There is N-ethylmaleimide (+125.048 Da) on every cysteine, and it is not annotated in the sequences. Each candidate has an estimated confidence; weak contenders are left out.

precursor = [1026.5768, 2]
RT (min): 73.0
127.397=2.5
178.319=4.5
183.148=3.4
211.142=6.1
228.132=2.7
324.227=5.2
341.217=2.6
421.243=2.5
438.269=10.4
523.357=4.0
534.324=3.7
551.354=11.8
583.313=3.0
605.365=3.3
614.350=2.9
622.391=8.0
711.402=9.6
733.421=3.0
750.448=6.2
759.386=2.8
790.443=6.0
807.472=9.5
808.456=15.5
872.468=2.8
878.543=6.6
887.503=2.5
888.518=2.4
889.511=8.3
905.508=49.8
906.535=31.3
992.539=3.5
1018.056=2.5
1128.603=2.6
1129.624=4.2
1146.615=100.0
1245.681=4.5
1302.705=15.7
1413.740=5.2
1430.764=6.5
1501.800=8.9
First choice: PLLNLAQGVPGSPPPPELQK (0.99)
Calculated mass: 2051.1415 Da; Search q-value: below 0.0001; Protein match: Pyridoxal phosphate-dependent transferase (FGENESH: predicted gene_5.154, A0A0K3CCW2); Stretches of unproven order: P1-L2, P10-G11, P16-K20
Peak assignments:
127.397=2.5 <unassigned>
178.319=4.5 <unassigned>
183.148=3.4 <a2>
211.142=6.1 <b2>
228.132=2.7 <int. LN>
324.227=5.2 <b3>
341.217=2.6 <int. LLN>
421.243=2.5 <b4-NH3>
438.269=10.4 <b4>
523.357=4.0 <a5>
534.324=3.7 <b5-NH3>
551.354=11.8 <b5>
583.313=3.0 <unassigned>
605.365=3.3 <b6-NH3>
614.350=2.9 <y5>
622.391=8.0 <b6>
711.402=9.6 <y6>
733.421=3.0 <b7-NH3>
750.448=6.2 <b7>
759.386=2.8 <unassigned>
790.443=6.0 <b8-NH3>
807.472=9.5 <b8>
808.456=15.5 <y7>
872.468=2.8 <unassigned>
878.543=6.6 <a9>
887.503=2.5 <y8-H2O>
888.518=2.4 <unassigned>
889.511=8.3 <b9-NH3>
905.508=49.8 <y8>
906.535=31.3 <b9>
992.539=3.5 <y9>
1018.056=2.5 <precursor-NH3++>
1128.603=2.6 <y11-H2O>
1129.624=4.2 <b12-H2O>
1146.615=100.0 <y11>
1245.681=4.5 <y12>
1302.705=15.7 <y13>
1413.740=5.2 <y14-NH3>
1430.764=6.5 <y14>
1501.800=8.9 <y15>

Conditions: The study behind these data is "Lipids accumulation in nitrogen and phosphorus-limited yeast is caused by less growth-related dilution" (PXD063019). Organisms in this study: Yarrowia lipolytica and Rhodotorula toruloides. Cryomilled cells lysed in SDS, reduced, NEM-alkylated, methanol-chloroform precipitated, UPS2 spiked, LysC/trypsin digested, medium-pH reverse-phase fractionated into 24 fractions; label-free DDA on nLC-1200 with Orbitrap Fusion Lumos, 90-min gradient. Conditions of this sample: strain: IFO0880; material: cells; method: label-free data-dependent acquisition, Orbitrap Fusion Lumos. Protein cleavage by trypsin. How were the ions fragmented? By HCD.